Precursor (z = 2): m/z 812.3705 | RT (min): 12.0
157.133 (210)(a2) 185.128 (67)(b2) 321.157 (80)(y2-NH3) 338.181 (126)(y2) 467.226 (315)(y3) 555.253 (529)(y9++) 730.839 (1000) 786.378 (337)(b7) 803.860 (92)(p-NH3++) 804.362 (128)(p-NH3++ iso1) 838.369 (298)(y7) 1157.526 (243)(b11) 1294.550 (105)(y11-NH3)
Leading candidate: ALQSDRDGGQEERY, probability 0.90
Elemental formula: C65H102N22O27
Theoretical neutral mass: 1622.7285 Da
Explained intensity: 72%
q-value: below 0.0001
From protein: DNA-directed RNA polymerase subunit omega (rpoZ, B8H618)
Position in protein: 106-119
Species: Caulobacter vibrioides
Residues the ladder does not order: A1-L2, Q3-D5, R6-D7, G8-E11, R13-Y14

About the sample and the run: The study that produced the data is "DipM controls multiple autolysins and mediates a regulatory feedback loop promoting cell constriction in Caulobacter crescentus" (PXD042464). In terms of species, the sample is from Caulobacter vibrioides. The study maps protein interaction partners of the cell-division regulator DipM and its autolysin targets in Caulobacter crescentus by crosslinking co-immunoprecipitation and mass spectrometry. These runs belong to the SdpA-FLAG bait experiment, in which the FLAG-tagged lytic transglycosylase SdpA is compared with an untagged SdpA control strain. Conditions of this sample: strain: NA1000 derivative; material: cells; extract: anti-FLAG co-immunoprecipitation after formaldehyde crosslinking. The enzyme used for digestion was trypsin. The instrument in this experiment was Q Exactive Plus; ions were fragmented by HCD.